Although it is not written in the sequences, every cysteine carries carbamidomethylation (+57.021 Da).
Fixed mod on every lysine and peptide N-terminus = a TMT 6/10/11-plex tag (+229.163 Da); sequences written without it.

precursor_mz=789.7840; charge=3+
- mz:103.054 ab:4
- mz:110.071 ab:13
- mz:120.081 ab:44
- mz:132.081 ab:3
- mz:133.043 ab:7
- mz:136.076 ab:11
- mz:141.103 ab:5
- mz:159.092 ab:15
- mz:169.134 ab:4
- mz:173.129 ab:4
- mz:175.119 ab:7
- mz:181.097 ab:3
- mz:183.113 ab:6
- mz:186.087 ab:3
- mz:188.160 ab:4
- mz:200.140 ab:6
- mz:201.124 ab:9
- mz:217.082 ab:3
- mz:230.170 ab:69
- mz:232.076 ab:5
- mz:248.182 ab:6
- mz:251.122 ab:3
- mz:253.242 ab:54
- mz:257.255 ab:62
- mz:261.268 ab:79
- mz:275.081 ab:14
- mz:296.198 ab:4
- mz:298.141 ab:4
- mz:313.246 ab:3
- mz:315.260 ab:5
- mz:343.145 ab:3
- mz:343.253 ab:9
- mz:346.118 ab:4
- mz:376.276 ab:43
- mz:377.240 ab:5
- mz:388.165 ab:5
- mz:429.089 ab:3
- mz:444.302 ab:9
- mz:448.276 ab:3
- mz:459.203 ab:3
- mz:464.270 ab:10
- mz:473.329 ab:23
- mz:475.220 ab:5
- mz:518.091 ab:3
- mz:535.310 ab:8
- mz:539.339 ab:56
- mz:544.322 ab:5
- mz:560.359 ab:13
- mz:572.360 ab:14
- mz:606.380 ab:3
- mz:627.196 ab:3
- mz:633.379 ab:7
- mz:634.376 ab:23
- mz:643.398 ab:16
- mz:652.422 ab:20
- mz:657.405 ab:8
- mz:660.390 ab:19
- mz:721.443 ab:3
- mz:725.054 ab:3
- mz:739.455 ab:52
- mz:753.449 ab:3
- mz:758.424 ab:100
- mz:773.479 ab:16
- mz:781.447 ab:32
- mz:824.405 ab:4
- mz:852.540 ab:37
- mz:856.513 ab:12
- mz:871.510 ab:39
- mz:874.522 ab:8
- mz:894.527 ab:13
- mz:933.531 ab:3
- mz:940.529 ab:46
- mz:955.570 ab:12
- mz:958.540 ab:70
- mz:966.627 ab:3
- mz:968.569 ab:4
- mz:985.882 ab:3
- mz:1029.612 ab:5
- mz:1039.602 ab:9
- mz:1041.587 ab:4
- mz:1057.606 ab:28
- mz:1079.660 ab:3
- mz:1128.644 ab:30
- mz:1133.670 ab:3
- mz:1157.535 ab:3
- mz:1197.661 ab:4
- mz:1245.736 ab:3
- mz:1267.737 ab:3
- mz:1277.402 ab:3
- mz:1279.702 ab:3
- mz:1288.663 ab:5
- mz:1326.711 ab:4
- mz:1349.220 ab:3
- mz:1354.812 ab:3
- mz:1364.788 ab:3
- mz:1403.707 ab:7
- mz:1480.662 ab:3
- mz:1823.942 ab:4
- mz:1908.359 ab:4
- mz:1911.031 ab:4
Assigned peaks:
ion	m/z
b5	758.424
b7	958.540
whole tag	230.170
y2	539.339
y4	739.455
b7-H2O	940.529
y1	376.276
b6	871.510
y5	852.540
b9	1128.644
b8	1057.606
y3	652.422
b4	643.398
internal CN	275.081
b3	572.360
Y immonium	136.076
b1	343.253
b8-H2O	1039.602
b2	444.302
internal IS	201.124
C(cam) immonium	133.043
internal IS-H2O	183.113
internal AC	232.076
internal CNL	388.165
a8	1029.612
a1	315.260
internal IS-CO	173.129
internal ACN	346.118
internal ACNL	459.203
y7	1079.660
y4-H2O	721.443
Top hit: ITQADISVACNLLSLYK
Posterior probability: 0.99
Share of listed intensity explained: 53%
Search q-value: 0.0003
Species: Mytilus galloprovincialis
Stretches of unproven order: N11-L12

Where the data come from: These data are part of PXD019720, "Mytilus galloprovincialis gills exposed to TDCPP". In terms of species, the sample is from Mytilus galloprovincialis. The sample: run type: fraction series; material: gills; mixed conditions: control, solvent control (acetone) and TDCPP 10 µg/L at 7 and 28 days; extract: high pH reversed-phase peptide fraction; fraction: fraction 8. Digestion enzyme: trypsin. The mass spectrometer used for acquisition was LTQ Orbitrap Elite.